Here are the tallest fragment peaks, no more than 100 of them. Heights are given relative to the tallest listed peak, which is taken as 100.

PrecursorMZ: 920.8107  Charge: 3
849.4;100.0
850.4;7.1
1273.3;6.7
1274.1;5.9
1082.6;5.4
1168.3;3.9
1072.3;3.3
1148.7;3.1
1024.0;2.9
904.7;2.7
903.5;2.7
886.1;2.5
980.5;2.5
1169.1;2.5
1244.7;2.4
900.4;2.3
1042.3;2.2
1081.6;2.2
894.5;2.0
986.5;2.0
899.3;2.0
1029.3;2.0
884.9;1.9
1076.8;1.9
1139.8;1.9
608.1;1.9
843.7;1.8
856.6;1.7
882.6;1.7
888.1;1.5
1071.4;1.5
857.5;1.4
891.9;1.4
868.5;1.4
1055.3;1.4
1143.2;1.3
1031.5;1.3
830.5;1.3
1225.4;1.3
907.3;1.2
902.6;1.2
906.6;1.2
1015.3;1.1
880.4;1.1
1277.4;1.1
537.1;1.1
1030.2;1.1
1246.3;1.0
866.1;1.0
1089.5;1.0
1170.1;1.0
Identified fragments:
849.4 → y23+++
899.3 → y8+
986.5 → b18-H2O++
1082.6 → y19++
Likeliest peptide: LTPIGDPTMVVEWLHDGKPLEAAN(+0.98)R
Probability: 0.60
Also possible: LTPIGDPTMVVEWLHDGKPLEAANR as its M+1 isotope [0.10]
Either deamidation, or the instrument picked a heavier isotope.

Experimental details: Proteolytic enzyme: trypsin. The fragments were produced by CID. Fragments were measured at unit resolution, so match them within 0.5 m/z.